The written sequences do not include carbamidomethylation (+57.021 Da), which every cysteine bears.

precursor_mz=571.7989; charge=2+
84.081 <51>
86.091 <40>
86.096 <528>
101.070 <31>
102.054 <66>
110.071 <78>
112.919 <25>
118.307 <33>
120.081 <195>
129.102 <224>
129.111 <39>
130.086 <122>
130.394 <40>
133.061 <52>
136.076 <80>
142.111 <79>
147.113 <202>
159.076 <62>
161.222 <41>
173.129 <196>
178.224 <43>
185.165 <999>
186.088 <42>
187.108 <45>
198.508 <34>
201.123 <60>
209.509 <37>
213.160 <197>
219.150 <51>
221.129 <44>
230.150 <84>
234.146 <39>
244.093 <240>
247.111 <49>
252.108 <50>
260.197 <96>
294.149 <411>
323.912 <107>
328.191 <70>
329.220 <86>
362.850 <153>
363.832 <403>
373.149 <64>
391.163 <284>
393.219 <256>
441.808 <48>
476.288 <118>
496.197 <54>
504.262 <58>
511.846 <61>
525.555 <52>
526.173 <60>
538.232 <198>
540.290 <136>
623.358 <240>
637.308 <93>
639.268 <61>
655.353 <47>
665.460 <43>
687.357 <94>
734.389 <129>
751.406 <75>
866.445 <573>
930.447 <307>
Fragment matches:
m/z 147.113: y1
m/z 294.149: y2
m/z 393.219: y3
m/z 540.290: y4
m/z 687.357: y5
m/z 930.447: y7
m/z 213.160: b2
m/z 328.191: b3
m/z 129.102: y1-18
m/z 130.086: y1-17
m/z 230.150: y2-64
m/z 329.220: y3-64
m/z 476.288: y4-64
m/z 623.358: y5-64
m/z 866.445: y7-64
m/z 185.165: a2
m/z 244.093: int(DQ)
m/z 247.111: int(VM(+15.99))
m/z 391.163: int(DQF)
m/z 538.232: int(DQFF)
m/z 84.081: imm. K-17
m/z 86.096: imm. L/I
m/z 101.070: imm. Q
m/z 120.081: imm. F
Sequences that fit:
  LVDQFFVM(+15.99)K, 99%
Elemental formula: C54H83N11O14S
Monoisotopic mass: 1141.5842 Da
Explained intensity: 66%
Bond coverage: 7 of 8
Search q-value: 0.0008
Source protein: Dedicator of cytokinesis protein 4 (DOCK4, Q8N1I0)
Residues: 1576-1584
Taxon: Homo sapiens
Neutral mass: 1141.583 Da

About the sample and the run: The specimen is from Homo sapiens. The sample: strain: HEK293T; material: cells; treatment: insulin; dose: 100 nM; time: 30 min; extract: anti-FLAG immunoprecipitation. The protease here was trypsin. Instrument = Orbitrap Fusion Lumos. The software merged each recognised isotope cluster into one peak at charge 1.